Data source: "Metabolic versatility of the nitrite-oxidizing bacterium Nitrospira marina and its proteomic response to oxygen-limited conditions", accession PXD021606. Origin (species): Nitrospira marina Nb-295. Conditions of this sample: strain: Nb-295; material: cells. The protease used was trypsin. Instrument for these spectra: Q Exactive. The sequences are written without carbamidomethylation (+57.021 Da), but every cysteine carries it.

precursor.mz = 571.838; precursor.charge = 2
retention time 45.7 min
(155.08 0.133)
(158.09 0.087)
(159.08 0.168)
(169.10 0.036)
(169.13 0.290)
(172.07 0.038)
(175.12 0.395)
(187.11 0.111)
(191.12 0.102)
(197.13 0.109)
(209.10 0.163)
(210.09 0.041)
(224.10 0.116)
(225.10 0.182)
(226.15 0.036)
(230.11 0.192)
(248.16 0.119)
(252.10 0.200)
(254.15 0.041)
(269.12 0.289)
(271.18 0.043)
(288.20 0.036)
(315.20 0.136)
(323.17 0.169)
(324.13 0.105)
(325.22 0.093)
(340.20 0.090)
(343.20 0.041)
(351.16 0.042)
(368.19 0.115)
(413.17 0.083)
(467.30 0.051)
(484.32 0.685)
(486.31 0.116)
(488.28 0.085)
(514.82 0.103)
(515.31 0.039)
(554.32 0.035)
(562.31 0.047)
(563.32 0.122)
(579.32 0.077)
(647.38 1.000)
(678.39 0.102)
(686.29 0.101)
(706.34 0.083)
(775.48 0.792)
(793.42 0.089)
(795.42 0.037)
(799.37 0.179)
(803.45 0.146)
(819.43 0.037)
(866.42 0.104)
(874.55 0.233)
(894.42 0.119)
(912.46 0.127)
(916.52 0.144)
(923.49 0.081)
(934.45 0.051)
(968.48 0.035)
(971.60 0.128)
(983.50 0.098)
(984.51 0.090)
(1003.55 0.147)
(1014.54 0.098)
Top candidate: NGPVKYPVIR
How sure: 99%
Molecular formula: C53H87N15O13 | Calculated monoisotopic mass: 1141.6608 Da | Backbone bonds with an ion: 8 of 9 | Precursor neutral mass: 1141.661 Da | Order taken from the database: P7-V8
Fragment annotation:
ion	m/z
int. GP	155.08
y1-17	158.09
int. PV-28	169.13
b2	172.07
y1	175.12
int. PV	197.13
b3-17	252.10
int. GPV	254.15
b3	269.12
y2-17	271.18
y2	288.20
int. PVK	325.22
a4	340.20
b4-17	351.16
b4	368.19
y4-17	467.30
y4	484.32
y8^2	486.31
int. PVKY	488.28
y9^2	514.82
p-17^2	563.32
y5	647.38
y6	775.48
y7	874.55
y8	971.60